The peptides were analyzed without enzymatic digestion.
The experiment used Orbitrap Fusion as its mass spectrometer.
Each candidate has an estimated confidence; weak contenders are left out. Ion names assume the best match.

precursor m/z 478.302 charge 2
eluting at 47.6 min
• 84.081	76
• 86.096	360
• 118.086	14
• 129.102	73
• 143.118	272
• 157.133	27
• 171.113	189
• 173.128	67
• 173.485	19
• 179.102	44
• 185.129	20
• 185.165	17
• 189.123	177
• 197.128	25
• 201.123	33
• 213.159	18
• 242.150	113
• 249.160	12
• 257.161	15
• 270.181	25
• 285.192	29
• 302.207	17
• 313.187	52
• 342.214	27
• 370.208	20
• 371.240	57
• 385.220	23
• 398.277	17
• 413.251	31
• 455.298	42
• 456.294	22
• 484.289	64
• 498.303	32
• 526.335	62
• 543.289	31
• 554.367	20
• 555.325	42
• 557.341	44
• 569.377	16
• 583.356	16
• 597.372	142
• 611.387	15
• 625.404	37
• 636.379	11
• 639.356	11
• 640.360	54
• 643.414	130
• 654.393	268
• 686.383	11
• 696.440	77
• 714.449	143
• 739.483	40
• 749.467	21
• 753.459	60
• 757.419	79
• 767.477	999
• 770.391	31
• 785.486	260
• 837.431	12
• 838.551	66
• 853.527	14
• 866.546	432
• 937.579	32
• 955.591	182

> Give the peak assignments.
84.08 immonium K-NH3, 86.10 immonium L/I, 143.12 a2+, 157.13 int(LA-CO), 171.11 b2+, 185.13 int(LA), 185.17 int(VI-CO), 189.12 y2+, 213.16 int(VI), 242.15 b3+, 257.16 int(AGK), 270.18 int(GVI), 285.19 a4+, 302.21 y3+, 313.19 b4+, 342.21 a5+, 370.21 b5+, 398.28 int(KGVI), 498.30 b6+, 555.33 b7+, 636.38 b8-H2O+, 643.41 y7+, 654.39 b8+, 714.45 y8+, 739.48 a9+, 749.47 b9-H2O+, 767.48 b9+, 785.49 y9+, 838.55 a10+, 866.55 b10+, 955.59 precursor+

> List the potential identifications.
{"GLAAGKGVIVA": "very strong, 99%"}

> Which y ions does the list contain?
y2, y3, y7, y8 and y9.

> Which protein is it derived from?
Trifunctional purine biosynthetic protein adenosine-3 (GART, P22102), residues 151 to 161.